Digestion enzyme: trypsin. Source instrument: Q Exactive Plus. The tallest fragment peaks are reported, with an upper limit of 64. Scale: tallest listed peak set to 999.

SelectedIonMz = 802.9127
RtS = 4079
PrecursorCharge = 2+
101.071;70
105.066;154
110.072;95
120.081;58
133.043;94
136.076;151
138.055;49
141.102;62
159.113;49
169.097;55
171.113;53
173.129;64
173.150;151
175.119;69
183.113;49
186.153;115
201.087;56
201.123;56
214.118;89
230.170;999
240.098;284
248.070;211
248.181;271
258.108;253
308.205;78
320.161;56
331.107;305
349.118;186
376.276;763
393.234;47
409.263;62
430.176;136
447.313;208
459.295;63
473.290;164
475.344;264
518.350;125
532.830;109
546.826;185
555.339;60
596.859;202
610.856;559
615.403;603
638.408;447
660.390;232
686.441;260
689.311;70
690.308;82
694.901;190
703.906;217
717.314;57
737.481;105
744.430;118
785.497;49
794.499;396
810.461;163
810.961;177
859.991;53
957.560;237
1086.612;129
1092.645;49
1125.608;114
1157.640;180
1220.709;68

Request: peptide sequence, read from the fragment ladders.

Taking the precursor at m/z 802.9127 with its charge of 2+, we get a neutral mass of 1603.811 Da.

y ions in order from the C-terminus, measured from water plus a proton (19.018):
y1 376.276: +357.258 = K(+229.16)
y2 475.344: +99.068 = V
y3 638.408: +163.064 = Y
y4 737.481: +99.073 = V
y5 794.499: +57.018 = G
y6 957.560: +163.061 = Y
y7 1086.612: +129.052 = E
y8 1157.640: +71.028 = A
From the last y ion to the intact peptide (MH+): 447.18 = residues not identified by this step

b series, N-terminal residue first, counted from a proton (1.007):
b2 248.070: +247.063 = a gap that could be C(+57.02) + S
b3 349.118: +101.048 = T

From b 349.118, y 1157.640 and the neutral mass: 99.07 = V

Reading, N- to C-terminus: [gap 247.063]TVAEYGVYVK[+229.1629] (unresolved stretches are given as masses).

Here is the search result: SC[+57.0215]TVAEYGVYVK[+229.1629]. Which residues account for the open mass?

Gap 247.063 -> SC[+57.0215] (247.063)
Peptide mass: 1603.812 Da (calculated).

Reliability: 99%
Assigned peaks:
- 133.043: immonium C(cam)
- 136.076: immonium Y
- 230.170: cleaved tag
- 248.070: b2+
- 320.161: internal YGV
- 331.107: b3-H2O+
- 349.118: b3+
- 376.276: y1+
- 430.176: b4-H2O+
- 475.344: y2+
- 638.408: y3+
- 737.481: y4+
- 794.499: y5+
- 957.560: y6+
- 1086.612: y7+
- 1157.640: y8+